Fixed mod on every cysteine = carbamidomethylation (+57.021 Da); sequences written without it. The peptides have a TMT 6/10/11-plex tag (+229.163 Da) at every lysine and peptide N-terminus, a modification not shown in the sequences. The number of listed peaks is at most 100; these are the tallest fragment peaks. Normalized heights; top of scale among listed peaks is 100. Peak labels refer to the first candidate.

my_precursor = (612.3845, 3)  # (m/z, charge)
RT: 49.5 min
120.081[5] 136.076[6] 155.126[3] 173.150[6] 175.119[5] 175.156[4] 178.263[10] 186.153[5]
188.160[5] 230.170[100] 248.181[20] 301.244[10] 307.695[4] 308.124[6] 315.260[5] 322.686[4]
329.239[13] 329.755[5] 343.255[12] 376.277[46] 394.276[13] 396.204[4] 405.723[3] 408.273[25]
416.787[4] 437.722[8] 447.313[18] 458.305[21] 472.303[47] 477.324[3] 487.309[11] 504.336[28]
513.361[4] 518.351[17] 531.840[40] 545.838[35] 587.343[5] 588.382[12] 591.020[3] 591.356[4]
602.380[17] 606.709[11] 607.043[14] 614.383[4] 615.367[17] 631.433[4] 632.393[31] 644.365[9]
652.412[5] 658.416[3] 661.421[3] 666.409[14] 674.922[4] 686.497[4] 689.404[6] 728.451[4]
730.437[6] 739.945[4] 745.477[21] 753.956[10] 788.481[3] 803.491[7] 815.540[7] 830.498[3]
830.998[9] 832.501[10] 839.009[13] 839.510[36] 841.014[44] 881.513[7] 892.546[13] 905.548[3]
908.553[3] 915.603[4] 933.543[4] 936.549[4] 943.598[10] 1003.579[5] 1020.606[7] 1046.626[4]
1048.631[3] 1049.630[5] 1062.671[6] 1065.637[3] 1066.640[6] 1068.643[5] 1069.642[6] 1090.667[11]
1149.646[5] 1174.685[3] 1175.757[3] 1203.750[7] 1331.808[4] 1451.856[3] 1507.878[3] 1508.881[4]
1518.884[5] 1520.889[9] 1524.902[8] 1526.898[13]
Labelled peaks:
- 376.277: y1 +K
- 504.336: y2 +Q
- 632.393: y3 +Q
- 745.477: y4 +L
- 892.546: y5 +F
- 1020.606: y6 +Q
- 1149.646: y7 +E
- 753.956: y8++ +K
- 329.239: b1 +V
- 686.497: b2 +K
- 815.540: b3 +E
- 408.273: b3++
- 943.598: b4 +Q
- 472.303: b4++
- 1090.667: b5 +F
- 545.838: b5++
- 1203.750: b6 +L
- 602.380: b6++
- 1331.808: b7 +Q
- 666.409: b7++
- 730.437: b8++ +Q
- 487.309: y2-NH3
- 614.383: y3-H2O
- 615.367: y3-NH3
- 728.451: y4-NH3
- 1003.579: y6-NH3
- 301.244: a1
- 915.603: a4
- 1062.671: a5
- 1175.757: a6
- 606.709: parent-NH3+++
- 120.081: imm(F)
- 230.170: whole tag
- 607.043: parent-NH3+++ isotope
Peptide: VKEQFLQQK (confident, 99%)
Monoisotopic mass: 1834.1285 Da
Bond coverage: 8 of 8
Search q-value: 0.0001
Likely co-fragmented peptide: LPM[Oxidation]GM[Oxidation]TAENLAAK/3 at m/z 613.01, with y2 447.313, y3 518.351, b3 587.343, y4 631.433, b4 644.365

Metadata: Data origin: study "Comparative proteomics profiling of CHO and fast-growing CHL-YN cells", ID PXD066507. The sample is from Cricetulus griseus. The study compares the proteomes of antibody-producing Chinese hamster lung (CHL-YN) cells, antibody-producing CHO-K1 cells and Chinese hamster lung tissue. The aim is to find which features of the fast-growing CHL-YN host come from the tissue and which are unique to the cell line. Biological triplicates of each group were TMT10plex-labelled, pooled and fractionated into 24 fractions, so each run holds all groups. Sample details: tmt channels: CHO-K1-IgG cells, CHL-YN-IgG cells, lung tissue (triplicates); fraction: 24. Proteins were subjected to digestion with trypsin. Setup: Orbitrap Fusion Lumos, HCD.